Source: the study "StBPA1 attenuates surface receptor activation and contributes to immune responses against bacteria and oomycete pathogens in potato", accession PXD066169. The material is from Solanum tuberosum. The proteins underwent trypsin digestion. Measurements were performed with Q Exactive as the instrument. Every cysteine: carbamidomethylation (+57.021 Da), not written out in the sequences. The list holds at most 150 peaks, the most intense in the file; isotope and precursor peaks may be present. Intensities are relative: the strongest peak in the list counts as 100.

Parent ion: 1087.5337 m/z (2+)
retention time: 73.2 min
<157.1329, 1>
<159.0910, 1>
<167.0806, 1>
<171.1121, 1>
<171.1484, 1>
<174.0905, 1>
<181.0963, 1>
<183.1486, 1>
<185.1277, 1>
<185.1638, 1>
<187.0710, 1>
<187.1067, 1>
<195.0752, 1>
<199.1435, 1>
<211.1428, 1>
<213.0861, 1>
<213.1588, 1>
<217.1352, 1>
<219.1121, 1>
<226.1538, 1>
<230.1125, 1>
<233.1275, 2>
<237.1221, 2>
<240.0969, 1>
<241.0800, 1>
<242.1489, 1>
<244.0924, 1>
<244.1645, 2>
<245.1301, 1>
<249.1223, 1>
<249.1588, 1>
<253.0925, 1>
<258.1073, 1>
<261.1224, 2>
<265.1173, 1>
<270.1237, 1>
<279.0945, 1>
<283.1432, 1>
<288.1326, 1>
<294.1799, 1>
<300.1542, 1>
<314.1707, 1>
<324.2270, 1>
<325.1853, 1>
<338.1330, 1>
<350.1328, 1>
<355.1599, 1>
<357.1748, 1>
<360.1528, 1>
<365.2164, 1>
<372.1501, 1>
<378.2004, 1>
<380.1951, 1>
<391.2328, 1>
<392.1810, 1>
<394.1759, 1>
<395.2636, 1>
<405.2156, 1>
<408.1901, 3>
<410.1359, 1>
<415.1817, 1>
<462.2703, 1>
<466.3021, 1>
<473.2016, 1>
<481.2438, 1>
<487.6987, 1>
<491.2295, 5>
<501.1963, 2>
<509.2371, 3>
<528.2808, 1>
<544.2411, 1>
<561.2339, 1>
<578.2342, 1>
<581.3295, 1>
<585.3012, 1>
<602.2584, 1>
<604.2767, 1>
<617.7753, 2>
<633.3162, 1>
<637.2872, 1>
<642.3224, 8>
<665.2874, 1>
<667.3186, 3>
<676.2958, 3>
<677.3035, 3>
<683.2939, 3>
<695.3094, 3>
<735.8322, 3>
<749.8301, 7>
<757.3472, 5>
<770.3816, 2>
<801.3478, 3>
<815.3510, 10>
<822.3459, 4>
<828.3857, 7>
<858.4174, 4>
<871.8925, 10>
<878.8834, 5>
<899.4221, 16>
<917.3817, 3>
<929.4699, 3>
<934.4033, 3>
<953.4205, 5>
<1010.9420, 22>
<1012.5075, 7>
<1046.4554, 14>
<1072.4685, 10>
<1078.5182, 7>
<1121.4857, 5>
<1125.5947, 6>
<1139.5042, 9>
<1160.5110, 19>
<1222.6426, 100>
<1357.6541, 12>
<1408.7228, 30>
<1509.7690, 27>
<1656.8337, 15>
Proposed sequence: QEPYFTWPLIAADGGYAFK
Probability correct: 0.99
Alternative assignments: -
Formula: C106H144N22O28
Calculated mass: 2173.0520 Da
Precursor error: +0.4 ppm
Share of listed intensity explained: 56%
Cleavages seen: 16 of 18
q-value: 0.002
Protein's organism: Escherichia coli
Neutral mass: 2173.053 Da
Peptide ends: one end was not made by the enzyme
Ions assigned:
157.13,internal IA-CO
159.09,W immonium
183.15,internal PL-CO
185.13,internal IA
187.07,internal AD
211.14,internal PL
219.11,internal AF
230.11,a2
233.13,internal PY-CO
240.10,b2-H2O
241.08,b2-NH3
244.09,internal ADG
249.12,internal FT
258.11,b2
261.12,internal PY
270.12,internal TW-H2O
288.13,internal TW
294.18,y2
324.23,internal PLI
338.13,b3-NH3
355.16,b3
365.22,y3
395.26,internal PLIA
408.19,internal PYF
466.30,internal PLIAA
501.20,b4-NH3
509.24,internal PYFT
528.28,y4
581.33,internal PLIAAD
585.30,y5
642.32,y6
665.29,b5
757.35,y7
828.39,y8
899.42,y9
934.40,b7-H2O
1012.51,y10
1078.52,parent-H2O++
1125.59,y11
1222.64,y12
1408.72,y13
1509.77,y14
1656.83,y15